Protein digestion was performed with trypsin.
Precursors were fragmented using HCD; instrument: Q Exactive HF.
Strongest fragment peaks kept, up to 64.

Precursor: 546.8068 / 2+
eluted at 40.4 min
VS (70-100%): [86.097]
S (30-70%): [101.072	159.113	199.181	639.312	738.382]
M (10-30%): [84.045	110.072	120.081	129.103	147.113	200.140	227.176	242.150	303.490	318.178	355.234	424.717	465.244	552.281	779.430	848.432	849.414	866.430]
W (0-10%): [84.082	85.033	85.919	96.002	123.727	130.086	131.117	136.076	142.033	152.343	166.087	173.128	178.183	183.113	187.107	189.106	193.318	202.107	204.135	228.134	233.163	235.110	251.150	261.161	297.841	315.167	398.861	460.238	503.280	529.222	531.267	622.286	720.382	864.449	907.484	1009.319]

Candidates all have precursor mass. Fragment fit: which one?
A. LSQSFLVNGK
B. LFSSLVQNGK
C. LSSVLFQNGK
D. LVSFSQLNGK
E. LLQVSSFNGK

Answer: E, LLQVSSFNGK. Number of matched b and y ions: 3 for A, 4 for B, 3 for C, 3 for D and 10 for E.

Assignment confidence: very high
Assignments:
ion	m/z
imm. Q-NH3	84.045
imm. K-NH3	84.082
imm. L/I	86.097
imm. Q	101.072
imm. F	120.081
y(1)-H2O	129.103
y(1)-NH3	130.086
y(1)	147.113
y(2)-NH3	187.107
a(2)	199.181
internal QV-CO	200.140
y(2)	204.135
b(2)	227.176
internal QV	228.134
internal SF	235.110
internal LQ	242.150
y(3)	318.178
b(3)	355.234
y(8)-H2O^2+	424.717
y(4)	465.244
y(5)	552.281
y(6)-NH3	622.286
y(6)	639.312
y(7)	738.382
y(8)-H2O	848.432
y(8)-NH3	849.414
y(8)	866.430
Probable second peptide in the scan: SVQYLNEIK/2 at m/z 547.30, with b(3) 315.167, y(4) 503.280, y(6) 779.430, y(7) 907.484